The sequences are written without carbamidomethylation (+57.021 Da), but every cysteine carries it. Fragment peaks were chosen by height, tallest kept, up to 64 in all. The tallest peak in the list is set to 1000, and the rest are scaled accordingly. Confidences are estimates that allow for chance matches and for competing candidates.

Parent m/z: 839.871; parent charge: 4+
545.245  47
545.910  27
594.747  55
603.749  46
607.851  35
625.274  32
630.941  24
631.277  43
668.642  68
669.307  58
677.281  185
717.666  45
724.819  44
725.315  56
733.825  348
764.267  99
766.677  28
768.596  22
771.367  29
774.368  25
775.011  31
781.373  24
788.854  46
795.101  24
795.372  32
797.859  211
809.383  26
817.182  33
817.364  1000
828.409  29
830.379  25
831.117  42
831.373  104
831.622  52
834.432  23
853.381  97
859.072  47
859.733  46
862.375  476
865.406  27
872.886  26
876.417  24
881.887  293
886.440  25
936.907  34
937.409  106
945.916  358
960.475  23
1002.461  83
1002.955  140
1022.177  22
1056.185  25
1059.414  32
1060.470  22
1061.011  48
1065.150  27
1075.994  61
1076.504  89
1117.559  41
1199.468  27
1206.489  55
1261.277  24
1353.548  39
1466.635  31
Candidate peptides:
* SCSHYEPPTFFLQEPEDEDFEGVRNGGGR - 90%
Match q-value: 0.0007
Protein: Protein FAM163B (Fam163b, Q8BUM6)
Location: 93-121
Protein's organism: Mus musculus
Residues the ladder does not order: S1-E6, P7-T9, P15-R29
Annotated peaks: y15 2+ at 817.364, b14 2+ at 862.375, y17 2+ at 945.916, b12 2+ at 733.825, y16 2+ at 881.887, b13 2+ at 797.859, b11 2+ at 677.281, y18 2+ 13C at 1002.955, y17-NH3 2+ at 937.409, b6 at 764.267, b14-H2O 2+ at 853.381, y19 2+ 13C at 1076.504, y18 2+ at 1002.461, y18 3+ at 668.642, y19 2+ at 1075.994, b12-H2O 2+ 13C at 725.315, b10-H2O 2+ at 594.747, b10 at 1206.489, y15 3+ at 545.245, b10 2+ at 603.749, b13-H2O 2+ at 788.854, y19 3+ at 717.666, b12-H2O 2+ at 724.819, y17 3+ 13C at 631.277, b11 at 1353.548, y17-H2O 2+ at 936.907, b9 at 1059.414, b12 at 1466.635, y20 3+ at 766.677, y16-H2O 2+ at 872.886, y17 3+ at 630.941

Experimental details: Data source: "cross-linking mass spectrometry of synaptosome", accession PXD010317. Source species: Mus musculus. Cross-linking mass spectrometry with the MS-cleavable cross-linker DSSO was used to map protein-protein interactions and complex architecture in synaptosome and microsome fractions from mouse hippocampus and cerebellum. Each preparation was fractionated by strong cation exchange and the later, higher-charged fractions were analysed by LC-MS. Digested with trypsin. Run on LTQ Orbitrap Elite, fragmented with CID.